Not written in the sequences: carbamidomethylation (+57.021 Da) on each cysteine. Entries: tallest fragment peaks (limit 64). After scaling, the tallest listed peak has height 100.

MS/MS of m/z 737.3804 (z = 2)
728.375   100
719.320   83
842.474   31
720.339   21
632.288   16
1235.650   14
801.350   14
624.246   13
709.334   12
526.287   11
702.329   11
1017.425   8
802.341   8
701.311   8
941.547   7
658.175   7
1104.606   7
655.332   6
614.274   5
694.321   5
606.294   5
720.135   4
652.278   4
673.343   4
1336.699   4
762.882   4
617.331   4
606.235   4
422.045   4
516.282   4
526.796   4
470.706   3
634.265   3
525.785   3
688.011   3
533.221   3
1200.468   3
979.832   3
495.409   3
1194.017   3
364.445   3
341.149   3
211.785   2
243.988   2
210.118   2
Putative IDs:
  HTMYVPLSVNANK [probable]
Modified residues: none
Elemental formula: C65H104N18O19S
Precursor error: +1.1 ppm
Share of listed intensity explained: 41%
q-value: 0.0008
Protein match: Poly(ribitol-phosphate) beta-N-acetylglucosaminyltransferase TarS (tarS, A0A0H3JPC6)
Residues the ladder does not order: P6-K13
Interpreted peaks:
728.375   100 [precursor-H2O++]
719.320   83 [unassigned]
842.474   31 [y8]
720.339   21 [unassigned]
632.288   16 [b5]
1235.650   14 [y11]
801.350   14 [unassigned]
624.246   13 [unassigned]
709.334   12 [unassigned]
526.287   11 [unassigned]
702.329   11 [unassigned]
1017.425   8 [unassigned]
802.341   8 [unassigned]
701.311   8 [unassigned]
941.547   7 [y9]
658.175   7 [unassigned]
1104.606   7 [y10]
655.332   6 [b12-H2O++]
614.274   5 [b5-H2O]
694.321   5 [unassigned]
606.294   5 [unassigned]
720.135   4 [unassigned]
652.278   4 [unassigned]
673.343   4 [unassigned]
1336.699   4 [y12]
762.882   4 [unassigned]
617.331   4 [unassigned]
606.235   4 [unassigned]
422.045   4 [unassigned]
516.282   4 [unassigned]
526.796   4 [unassigned]
470.706   3 [unassigned]
634.265   3 [unassigned]
525.785   3 [unassigned]
688.011   3 [unassigned]
533.221   3 [b4]
1200.468   3 [unassigned]
979.832   3 [unassigned]
495.409   3 [unassigned]
1194.017   3 [unassigned]
364.445   3 [unassigned]
341.149   3 [unassigned]
211.785   2 [unassigned]
243.988   2 [unassigned]
210.118   2 [unassigned]

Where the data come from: The biological material was derived from Staphylococcus aureus. Activity-based protein profiling was used to find active retaining glycosidases in methicillin-resistant Staphylococcus aureus as possible drug targets. Live USA300 JE2 cells were labelled with a cocktail of three biotinylated glycosidase probes or with DMSO vehicle, in three biological replicates, and the probe-bound proteins were enriched on streptavidin and identified by LC-MS/MS. Candidate enzymes were then tested by CRISPRi silencing for growth, biofilm formation and virulence. Recorded for this sample: strain: USA300 JE2; material: cells; medium: tryptic soy agar with 100 mM MgCl2; time: 24 h growth; extract: streptavidin enrichment of probe-labelled proteins. Cleavage enzyme: trypsin. Fragment spectra were generated by CID and measured on LTQ Orbitrap.